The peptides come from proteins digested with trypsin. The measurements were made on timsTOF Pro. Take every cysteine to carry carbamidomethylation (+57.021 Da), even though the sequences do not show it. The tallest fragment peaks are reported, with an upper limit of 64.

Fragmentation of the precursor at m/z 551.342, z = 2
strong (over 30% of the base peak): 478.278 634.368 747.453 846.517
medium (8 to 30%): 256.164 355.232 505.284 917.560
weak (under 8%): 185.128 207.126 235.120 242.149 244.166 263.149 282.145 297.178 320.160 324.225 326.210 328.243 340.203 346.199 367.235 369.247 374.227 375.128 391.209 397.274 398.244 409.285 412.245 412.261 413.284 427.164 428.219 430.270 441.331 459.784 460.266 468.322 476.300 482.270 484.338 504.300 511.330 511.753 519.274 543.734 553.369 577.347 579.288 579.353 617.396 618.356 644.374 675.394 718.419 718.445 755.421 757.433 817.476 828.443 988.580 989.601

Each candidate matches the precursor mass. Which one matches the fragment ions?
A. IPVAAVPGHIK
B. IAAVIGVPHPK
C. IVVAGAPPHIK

It's B: IAAVIGVPHPK.

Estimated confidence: firm, 99%
Explained peaks:
| m/z | ion |
|---|---|
| 244.166 | y2 |
| 478.278 | y4 |
| 577.347 | y5 |
| 634.368 | y6 |
| 747.453 | y7 |
| 374.227 | y7²⁺ |
| 846.517 | y8 |
| 917.560 | y9 |
| 988.580 | y10 |
| 185.128 | b2 |
| 256.164 | b3 |
| 355.232 | b4 |
| 468.322 | b5 |
| 460.266 | y4-H2O |
| 207.126 | internal-PH-CO |
| 235.120 | internal-PH |
| 242.149 | internal-AAV |
| 367.235 | internal-IGVP |
| 369.247 | internal-VIGV |
| 391.209 | internal-GVPH |